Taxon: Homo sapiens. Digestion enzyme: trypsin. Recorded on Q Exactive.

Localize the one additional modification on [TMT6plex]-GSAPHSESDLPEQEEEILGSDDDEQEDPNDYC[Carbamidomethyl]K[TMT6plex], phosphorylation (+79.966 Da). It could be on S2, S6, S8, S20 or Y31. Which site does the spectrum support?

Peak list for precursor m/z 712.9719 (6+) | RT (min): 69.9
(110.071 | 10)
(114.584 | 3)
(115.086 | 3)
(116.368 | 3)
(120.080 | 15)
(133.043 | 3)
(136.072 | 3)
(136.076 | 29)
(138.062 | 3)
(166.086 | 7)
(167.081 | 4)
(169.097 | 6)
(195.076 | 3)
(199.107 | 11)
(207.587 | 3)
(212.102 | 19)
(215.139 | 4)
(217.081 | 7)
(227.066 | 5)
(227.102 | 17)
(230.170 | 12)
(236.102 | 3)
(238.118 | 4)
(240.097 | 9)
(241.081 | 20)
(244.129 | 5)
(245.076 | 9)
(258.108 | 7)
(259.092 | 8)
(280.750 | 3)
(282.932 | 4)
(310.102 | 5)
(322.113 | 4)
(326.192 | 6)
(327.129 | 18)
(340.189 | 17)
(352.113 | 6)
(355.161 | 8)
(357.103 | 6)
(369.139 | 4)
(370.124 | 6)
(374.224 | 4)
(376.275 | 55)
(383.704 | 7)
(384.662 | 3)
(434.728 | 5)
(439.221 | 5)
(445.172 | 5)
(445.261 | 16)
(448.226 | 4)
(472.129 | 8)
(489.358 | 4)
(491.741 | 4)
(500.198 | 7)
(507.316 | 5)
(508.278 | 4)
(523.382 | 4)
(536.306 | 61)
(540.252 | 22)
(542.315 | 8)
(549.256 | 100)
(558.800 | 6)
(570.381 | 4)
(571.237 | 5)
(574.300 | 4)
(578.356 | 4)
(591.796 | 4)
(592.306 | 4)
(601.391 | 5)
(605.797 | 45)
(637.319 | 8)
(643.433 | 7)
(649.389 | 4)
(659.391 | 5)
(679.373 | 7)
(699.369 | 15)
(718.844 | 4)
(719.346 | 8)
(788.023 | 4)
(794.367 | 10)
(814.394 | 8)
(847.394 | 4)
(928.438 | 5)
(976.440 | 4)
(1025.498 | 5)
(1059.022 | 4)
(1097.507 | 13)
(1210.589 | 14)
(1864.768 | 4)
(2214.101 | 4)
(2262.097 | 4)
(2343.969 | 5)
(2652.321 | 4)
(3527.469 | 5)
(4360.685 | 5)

It sits on S20: [TMT6plex]-GSAPHSESDLPEQEEEILGS[Phospho]DDDEQEDPNDYC[Carbamidomethyl]K[TMT6plex]. Ion(s) y3 at 699.369, y4 at 814.394 and y5 at 928.438: match for S20, no match for Y31. The observation of b9++ at 549.256, b10++ at 605.797 and b10 at 1210.589 is consistent with S20 and inconsistent with S8. b9++ at 549.256, b10++ at 605.797 and b10 at 1210.589 will fit S20 but will not fit S6.

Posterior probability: 0.99
Fragment matches:
| m/z | ion |
|---|---|
| 376.275 | y1 |
| 536.306 | y2 |
| 699.369 | y3 |
| 814.394 | y4 |
| 928.438 | y5 |
| 1025.498 | y6 |
| 374.224 | b2 |
| 445.261 | b3 |
| 542.315 | b4 |
| 679.373 | b5 |
| 340.189 | b5++ |
| 383.704 | b6++ |
| 448.226 | b7++ |
| 491.741 | b8++ |
| 1097.507 | b9 |
| 549.256 | b9++ |
| 1210.589 | b10 |
| 605.797 | b10++ |
| 718.844 | b12++ |
| 847.394 | b14++ |
| 976.440 | b16++ |
| 439.221 | b7-H2O++ |
| 540.252 | b9-H2O++ |
| 169.097 | AP internal |
| 199.107 | PE-CO internal |
| 212.102 | PN internal |
| 217.081 | SE internal |
| 227.066 | DE-H2O internal |
| 227.102 | PE internal |
| 240.097 | EQ-H2O internal |
| 241.081 | EE-H2O internal |
| 245.076 | DE internal |
| 258.108 | EQ internal |
| 259.092 | EE internal |
| 327.129 | DPN internal |
| 355.161 | PEQ internal |
| 110.071 | immonium H |
| 133.043 | immonium C(cam) |
| 136.076 | immonium Y |
| 230.170 | whole tag |